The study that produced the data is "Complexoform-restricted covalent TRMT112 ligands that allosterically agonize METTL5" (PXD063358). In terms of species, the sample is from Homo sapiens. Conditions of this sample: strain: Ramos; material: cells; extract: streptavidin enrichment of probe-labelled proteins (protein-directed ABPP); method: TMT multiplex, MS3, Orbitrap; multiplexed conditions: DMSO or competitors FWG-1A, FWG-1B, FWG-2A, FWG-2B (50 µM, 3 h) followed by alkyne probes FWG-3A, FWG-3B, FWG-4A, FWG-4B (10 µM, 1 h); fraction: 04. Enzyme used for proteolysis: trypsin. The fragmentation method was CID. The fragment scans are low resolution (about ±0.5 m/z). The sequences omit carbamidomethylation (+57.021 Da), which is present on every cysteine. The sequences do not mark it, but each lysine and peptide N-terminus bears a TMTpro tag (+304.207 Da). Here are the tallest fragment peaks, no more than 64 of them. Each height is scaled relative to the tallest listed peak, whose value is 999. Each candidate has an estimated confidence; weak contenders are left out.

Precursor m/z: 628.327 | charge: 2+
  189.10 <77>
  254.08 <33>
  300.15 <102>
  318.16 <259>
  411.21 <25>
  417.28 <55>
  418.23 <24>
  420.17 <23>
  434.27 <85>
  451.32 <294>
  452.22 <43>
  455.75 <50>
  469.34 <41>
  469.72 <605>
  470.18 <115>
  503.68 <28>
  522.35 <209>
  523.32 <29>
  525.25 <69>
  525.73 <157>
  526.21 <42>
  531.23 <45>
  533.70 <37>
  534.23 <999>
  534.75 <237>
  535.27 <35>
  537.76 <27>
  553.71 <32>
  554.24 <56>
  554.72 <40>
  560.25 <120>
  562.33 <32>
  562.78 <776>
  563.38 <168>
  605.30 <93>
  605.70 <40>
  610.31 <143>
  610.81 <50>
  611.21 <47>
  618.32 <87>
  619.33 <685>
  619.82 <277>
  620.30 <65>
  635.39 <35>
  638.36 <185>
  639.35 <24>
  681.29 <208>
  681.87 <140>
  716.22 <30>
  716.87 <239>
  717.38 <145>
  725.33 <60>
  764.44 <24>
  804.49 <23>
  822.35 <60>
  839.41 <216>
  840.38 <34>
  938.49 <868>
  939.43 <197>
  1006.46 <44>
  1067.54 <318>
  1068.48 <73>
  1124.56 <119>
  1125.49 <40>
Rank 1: EGFSNVEGI
Confidence in the match: 99%
Mods: only the fixed ones
Elemental formula: C49[13C]7H87N11[15N]2O19
Bond coverage: 7 of 8
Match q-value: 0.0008
Source protein: ATPase family gene 2 protein homolog B (AFG2B, Q9BVQ7)
Protein's organism: Homo sapiens
Measured neutral mass: 1254.639 Da
Matched peaks: 189.10 = y2; 300.15 = y3-H2O; 318.16 = y3; 417.28 = y4; 434.27 = b1; 531.23 = y5; 610.31 = a3; 618.32 = y6; 619.33 = parent-H2O^2; 638.36 = b3; 639.35 = b3 isotope; 725.33 = b4; 804.49 = y8-H2O; 839.41 = b5; 840.38 = b5 isotope; 938.49 = b6; 939.43 = b6 isotope; 1067.54 = b7; 1068.48 = b7 isotope; 1124.56 = b8; 1125.49 = b8 isotope